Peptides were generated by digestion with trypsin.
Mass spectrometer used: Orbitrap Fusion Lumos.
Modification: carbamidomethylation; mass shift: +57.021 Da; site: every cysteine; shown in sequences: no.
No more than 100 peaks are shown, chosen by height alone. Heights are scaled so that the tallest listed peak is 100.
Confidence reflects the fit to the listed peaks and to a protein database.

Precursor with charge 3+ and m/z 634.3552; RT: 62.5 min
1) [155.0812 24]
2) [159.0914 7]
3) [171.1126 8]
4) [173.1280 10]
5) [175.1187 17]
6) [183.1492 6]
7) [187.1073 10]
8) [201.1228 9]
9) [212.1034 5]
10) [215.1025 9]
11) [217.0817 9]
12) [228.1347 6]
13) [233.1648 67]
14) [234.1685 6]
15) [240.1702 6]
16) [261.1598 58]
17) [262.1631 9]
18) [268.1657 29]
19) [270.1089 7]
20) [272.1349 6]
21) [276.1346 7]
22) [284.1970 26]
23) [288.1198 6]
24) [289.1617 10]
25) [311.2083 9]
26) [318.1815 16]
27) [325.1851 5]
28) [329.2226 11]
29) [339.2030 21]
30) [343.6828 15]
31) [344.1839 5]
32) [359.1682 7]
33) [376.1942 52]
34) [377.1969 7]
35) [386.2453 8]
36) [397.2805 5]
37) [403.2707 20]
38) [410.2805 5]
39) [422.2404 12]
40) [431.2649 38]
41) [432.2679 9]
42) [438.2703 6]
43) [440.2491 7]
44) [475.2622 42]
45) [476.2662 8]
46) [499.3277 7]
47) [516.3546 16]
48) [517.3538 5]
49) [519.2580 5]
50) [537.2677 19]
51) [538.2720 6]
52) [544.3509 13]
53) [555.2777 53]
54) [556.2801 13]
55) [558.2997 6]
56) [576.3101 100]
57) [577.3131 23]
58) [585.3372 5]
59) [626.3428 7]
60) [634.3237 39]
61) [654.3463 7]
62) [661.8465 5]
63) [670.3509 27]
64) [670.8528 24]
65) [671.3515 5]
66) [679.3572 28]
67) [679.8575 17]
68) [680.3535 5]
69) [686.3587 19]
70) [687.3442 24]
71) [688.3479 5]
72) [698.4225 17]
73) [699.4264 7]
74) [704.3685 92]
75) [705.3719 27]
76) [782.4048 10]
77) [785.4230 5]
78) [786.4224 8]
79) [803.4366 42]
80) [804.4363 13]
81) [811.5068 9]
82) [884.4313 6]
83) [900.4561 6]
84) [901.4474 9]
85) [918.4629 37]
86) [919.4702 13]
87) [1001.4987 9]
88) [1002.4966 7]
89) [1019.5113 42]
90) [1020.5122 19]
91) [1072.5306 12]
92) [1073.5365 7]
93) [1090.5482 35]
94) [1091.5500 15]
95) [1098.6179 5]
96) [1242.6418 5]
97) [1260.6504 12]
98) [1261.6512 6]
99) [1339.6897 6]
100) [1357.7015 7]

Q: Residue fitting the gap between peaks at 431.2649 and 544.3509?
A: They sit 113.0860 apart, and that matches leucine or isoleucine (L/I) (residue mass 113.0841).

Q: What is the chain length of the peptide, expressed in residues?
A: 18 residues long.

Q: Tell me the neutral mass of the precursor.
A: A neutral mass of 1900.044 Da follows from (m/z − 1.00728) × 3.

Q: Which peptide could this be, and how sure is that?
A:
1. LFLGLPGLATDVQTVSNR | very strong

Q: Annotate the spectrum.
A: y1 +R 175.1187, y2 +N 289.1617, y3 +S 376.1942, y4 +V 475.2622, y5 +T 576.3101, y6 +Q 704.3685, y7 +V 803.4366, y8 +D 918.4629, y9 +T 1019.5113, y10 +A 1090.5482, y12 +GL 1260.6504, y13 +P 1357.7015, y13++ 679.3572, b2 +LF 261.1598, b4 +LG 431.2649, b5 +L 544.3509, b7 +PG 698.4225, b8 +L 811.5068, b11 +ATD 1098.6179, y2-NH3 272.1349, y3-NH3 359.1682, y5-H2O 558.2997, y6-H2O 686.3587, y6-NH3 687.3442, y6-H2O++ 343.6828, y7-H2O 785.4230, y8-H2O 900.4561, y9-H2O 1001.4987, y10-H2O 1072.5306, y10-NH3++ 537.2677, y12-H2O 1242.6418, y13-H2O 1339.6897, y13-H2O++ 670.3509, a2 233.1648, a4 403.2707, a5 516.3546, internal PG 155.0812, internal LG 171.1126, internal TV-CO 173.1280, internal VS 187.1073, internal TV 201.1228, internal DV 215.1025, internal TD 217.0817, internal VQ 228.1347, internal GLP 268.1657, internal ATD-H2O 270.1089, internal LGL 284.1970, internal ATD 288.1198, internal FLG 318.1815, internal GLPG 325.1851, internal PGLA 339.2030, internal PGLAT 440.2491, internal PGLATD 555.2777, a2 13C 234.1685, b2 13C 262.1631, y6-H2O++ 13C 344.1839, y3 13C 377.1969, b4 13C 432.2679, y4 13C 476.2662, a5 13C 517.3538, internal PGLATD 13C 556.2801, y5 13C 577.3131, y13-H2O++ 13C 670.8528, y13-H2O++ 13C2 671.3515, y13++ 13C 679.8575, y13++ 13C2 680.3535, y6-NH3 13C 688.3479, b7 13C 699.4264, y6 13C 705.3719, y7 13C 804.4363, y8 13C 919.4702, y9-H2O 13C 1002.4966, y9 13C 1020.5122, y10-H2O 13C 1073.5365, y10 13C 1091.5500, y12 13C 1261.6512